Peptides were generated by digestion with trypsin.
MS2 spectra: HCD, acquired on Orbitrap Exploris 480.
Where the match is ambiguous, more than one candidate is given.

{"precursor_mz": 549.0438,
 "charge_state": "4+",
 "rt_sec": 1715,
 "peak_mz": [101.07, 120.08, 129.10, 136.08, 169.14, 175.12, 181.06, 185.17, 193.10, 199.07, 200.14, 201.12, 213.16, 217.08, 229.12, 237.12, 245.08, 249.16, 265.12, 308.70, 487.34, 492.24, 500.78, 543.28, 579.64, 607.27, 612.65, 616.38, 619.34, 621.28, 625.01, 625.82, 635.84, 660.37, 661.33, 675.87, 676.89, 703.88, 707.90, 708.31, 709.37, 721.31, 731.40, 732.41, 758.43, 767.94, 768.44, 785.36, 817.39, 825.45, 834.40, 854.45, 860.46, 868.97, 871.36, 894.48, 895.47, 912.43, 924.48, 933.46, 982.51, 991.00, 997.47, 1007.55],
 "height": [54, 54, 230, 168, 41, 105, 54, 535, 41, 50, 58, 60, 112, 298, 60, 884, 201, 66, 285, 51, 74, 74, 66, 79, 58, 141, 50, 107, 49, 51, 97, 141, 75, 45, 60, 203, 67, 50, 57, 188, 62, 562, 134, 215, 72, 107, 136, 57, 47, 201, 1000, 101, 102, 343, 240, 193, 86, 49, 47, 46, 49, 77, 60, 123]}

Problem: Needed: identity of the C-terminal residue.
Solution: Lysine, symbol K.

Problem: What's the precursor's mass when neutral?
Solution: 2192.146 Da, calculated as (m/z − 1.00728) × 4.

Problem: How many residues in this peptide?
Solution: 19 residues.

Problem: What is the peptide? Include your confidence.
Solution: {"VIDESDALTNKLYDEIRAK": "very high"}

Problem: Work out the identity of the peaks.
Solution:
a2	185.17
y15^2+	868.97
y1-H2O	129.10
y12^2+	732.41
y11^2+	675.87
y14^2+	825.45
y7	894.48
imm. Y	136.08
y13^2+ iso1	768.44
y6	731.40
y8	1007.55
b2	213.16
y13^2+	767.94
y5	616.38
y15-NH3^2+	860.46
y17^2+	991.00
y4	487.34
y2-NH3	201.12
y2-H2O	200.14
y15^3+	579.64
y16-H2O^2+	924.48
Another precursor seems to contribute: TYLNDWMR [z=2] - y1 175.12, b2 265.12, b4 492.24, b5 607.27, y5 721.31, y6 834.40